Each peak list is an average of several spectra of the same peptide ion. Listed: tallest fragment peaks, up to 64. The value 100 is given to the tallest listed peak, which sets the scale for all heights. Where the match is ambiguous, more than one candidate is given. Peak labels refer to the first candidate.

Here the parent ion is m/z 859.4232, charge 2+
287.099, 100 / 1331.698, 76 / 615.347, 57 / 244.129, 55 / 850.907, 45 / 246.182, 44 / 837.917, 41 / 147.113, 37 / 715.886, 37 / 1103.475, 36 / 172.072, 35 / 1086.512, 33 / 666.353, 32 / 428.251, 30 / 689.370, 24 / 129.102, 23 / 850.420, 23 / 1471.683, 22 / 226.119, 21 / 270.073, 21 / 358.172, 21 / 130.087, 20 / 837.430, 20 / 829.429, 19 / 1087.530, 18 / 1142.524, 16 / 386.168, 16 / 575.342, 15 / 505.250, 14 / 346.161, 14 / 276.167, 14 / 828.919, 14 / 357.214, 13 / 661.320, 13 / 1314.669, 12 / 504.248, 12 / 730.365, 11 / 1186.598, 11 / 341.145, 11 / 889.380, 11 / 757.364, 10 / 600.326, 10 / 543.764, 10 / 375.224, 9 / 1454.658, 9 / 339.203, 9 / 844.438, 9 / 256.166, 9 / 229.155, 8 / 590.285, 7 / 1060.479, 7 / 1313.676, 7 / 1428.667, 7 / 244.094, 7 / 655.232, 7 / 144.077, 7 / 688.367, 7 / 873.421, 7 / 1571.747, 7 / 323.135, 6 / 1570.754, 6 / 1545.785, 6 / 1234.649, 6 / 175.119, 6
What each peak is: 147.113 is y1 +K; 246.182 is y2 +V; 375.224 is y3 +E; 575.342 is y5 +TV; 844.438 is y8 +PGD; 1234.649 is y11 +SFR; 1331.698 is y12 +P; 666.353 is y12^2+; 715.886 is y13^2+ +V; 1571.747 is b14; 129.102 is y1-H2O; 130.087 is y1-NH3; 229.155 is y2-NH3; 357.214 is y3-H2O; 730.365 is y7-NH3; 1313.676 is y12-H2O; 1314.669 is y12-NH3; 270.073 is b2-H2O; 1454.658 is b13-H2O; 850.420 is parent-H2O^2+; 850.907 is parent-NH3^2+
Leading candidate: QD(co2)VPSFRPGDTVEVK
Match probability: 0.99
Mods: carboxylation on D2; Calculated mass: 1716.8319 Da; Share of listed intensity explained: 37%; Order not shown by the fragments: Q1-D2, S5-R7, P8-D10, T11-V12

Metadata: This one is from Escherichia coli. Fragmented by HCD.